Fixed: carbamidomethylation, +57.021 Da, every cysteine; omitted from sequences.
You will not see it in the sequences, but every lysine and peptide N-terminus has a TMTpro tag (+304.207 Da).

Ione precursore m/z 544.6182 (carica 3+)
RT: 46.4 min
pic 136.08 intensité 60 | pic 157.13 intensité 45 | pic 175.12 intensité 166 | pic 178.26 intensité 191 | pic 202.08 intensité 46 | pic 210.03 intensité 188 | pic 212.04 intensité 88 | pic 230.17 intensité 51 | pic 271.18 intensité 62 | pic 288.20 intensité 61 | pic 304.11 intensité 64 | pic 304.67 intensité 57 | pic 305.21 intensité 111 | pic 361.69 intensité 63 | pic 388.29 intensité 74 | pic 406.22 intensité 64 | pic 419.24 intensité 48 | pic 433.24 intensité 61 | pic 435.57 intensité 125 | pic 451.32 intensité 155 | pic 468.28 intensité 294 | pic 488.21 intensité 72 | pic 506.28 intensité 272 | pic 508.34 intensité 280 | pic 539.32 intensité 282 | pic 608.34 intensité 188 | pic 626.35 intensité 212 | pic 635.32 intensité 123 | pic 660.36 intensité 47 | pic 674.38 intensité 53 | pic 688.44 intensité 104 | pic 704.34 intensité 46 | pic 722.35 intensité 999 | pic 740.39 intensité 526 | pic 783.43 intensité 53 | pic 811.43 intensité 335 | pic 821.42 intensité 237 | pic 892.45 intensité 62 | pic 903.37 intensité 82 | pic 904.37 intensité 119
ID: YASNAVSESMIR [almost certain]
Formula: C63[13C]7H115N17[15N]2O23S | Precursor error: +1.1 ppm | Backbone bonds with an ion: 11 of 11 | Measured neutral mass: 1630.833 Da | Order not shown by the fragments: none
Annotation: y6 722.35 | b4 740.39 | b5 811.43 | b1 468.28 | b2 539.32 | y4 506.28 | y7 821.42 | b3 626.35 | b3-H2O 608.34 | y1 175.12 | y5 635.32 | tag ion 305.21 | internal SES 304.11 | y2-NH3 271.18 | y8 892.45 | y2 288.20 | imm Y 136.08 | a5 783.43 | y3 419.24 | internal SN 202.08 | y6-H2O 704.34

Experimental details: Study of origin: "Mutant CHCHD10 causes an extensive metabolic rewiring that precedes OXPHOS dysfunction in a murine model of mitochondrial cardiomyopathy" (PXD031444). Material from Mus musculus was analysed. Sample details: material: heart. Protease: trypsin. Tandem mass spectra were obtained on Orbitrap Fusion Lumos by means of HCD fragmentation.